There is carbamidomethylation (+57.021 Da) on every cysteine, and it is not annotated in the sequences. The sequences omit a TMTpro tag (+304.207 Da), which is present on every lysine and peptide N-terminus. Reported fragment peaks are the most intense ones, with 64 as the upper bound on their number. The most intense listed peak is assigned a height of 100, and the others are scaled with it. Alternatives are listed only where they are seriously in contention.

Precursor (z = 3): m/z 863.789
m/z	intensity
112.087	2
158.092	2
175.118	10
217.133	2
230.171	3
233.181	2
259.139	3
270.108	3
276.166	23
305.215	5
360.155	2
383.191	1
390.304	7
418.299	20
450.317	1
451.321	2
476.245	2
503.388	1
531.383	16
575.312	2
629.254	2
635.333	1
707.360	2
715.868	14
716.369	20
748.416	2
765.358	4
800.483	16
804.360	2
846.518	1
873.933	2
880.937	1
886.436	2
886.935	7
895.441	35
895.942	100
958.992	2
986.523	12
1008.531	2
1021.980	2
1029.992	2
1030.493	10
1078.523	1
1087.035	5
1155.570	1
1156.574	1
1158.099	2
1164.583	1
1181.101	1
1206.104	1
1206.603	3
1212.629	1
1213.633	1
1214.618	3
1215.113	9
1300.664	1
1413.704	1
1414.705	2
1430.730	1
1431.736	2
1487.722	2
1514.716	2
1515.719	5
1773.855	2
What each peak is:
| m/z | ion |
|---|---|
| 112.09 | imm(R-NH3) |
| 158.09 | y1-NH3 |
| 175.12 | y1 |
| 259.14 | y2-NH3 |
| 270.11 | internal PGD |
| 276.17 | y2 |
| 305.22 | intact tag |
| 360.16 | internal DPF |
| 383.19 | internal LPGD |
| 390.30 | a1 |
| 418.30 | b1 |
| 476.25 | y4 |
| 503.39 | a2 |
| 531.38 | b2 |
| 575.31 | y5 |
| 629.25 | internal PGDPFD |
| 707.36 | y13-NH3^2+ |
| 715.87 | y13^2+ |
| 716.37 | y13^2+ M+1 |
| 800.48 | b5 |
| 886.44 | y16-H2O^2+ |
| 886.94 | y16-NH3^2+ |
| 895.44 | y16^2+ |
| 986.52 | y9 |
| 1029.99 | y19^2+ |
| 1212.63 | y11-NH3 |
| 1213.63 | y11-NH3 M+1 |
| 1413.70 | y13-NH3 |
| 1414.71 | y13-NH3 M+1 |
| 1430.73 | y13 |
| 1431.74 | y13 M+1 |
Suggested sequence: ILPGDPFDNSSRPSQVVAETR (good)
Modified residues: only the fixed ones; Monoisotopic mass: 2588.3519 Da; Backbone bonds with an ion: 9 of 20; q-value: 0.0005; Protein's organism: Homo sapiens; Observed mass: 2588.345 Da

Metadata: The material is from Homo sapiens. Sample conditions: material: cells. The proteins had been digested by trypsin. Fragmentation | HCD.